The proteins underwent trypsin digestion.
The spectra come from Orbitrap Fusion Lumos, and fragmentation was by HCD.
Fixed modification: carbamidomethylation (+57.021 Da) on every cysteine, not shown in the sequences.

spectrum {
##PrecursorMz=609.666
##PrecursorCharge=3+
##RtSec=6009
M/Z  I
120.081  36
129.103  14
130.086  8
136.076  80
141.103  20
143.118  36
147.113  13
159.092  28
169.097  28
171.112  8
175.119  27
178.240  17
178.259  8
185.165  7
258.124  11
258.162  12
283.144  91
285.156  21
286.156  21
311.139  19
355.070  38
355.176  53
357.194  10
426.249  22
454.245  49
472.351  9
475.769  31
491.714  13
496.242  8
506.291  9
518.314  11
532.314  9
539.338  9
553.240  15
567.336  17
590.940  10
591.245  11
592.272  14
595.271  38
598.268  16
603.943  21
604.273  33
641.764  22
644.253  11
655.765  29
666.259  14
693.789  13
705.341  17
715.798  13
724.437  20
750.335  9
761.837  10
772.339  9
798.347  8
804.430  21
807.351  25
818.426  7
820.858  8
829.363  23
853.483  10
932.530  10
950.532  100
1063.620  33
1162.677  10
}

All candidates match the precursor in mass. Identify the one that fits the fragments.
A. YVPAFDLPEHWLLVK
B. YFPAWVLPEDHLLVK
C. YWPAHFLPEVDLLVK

B, that is, YFPAWVLPEDHLLVK.

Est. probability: 0.99
Ion assignments: 950.532 is y8; 283.144 is a2; 136.076 is imm Y; 355.176 is internal-PAW; 454.245 is internal-PAWV; 120.081 is imm F; 1063.620 is y9; 475.769 is y8++; 159.092 is imm W; 724.437 is y6; 311.139 is b2; 592.272 is internal-PEDHL; 129.103 is y1-H2O; 147.113 is y1; 1162.677 is y10; 357.194 is internal-AWV; 932.530 is y8-H2O; 853.483 is y7; 506.291 is y13+++; 532.314 is y9++; 472.351 is y4; 130.086 is y1-NH3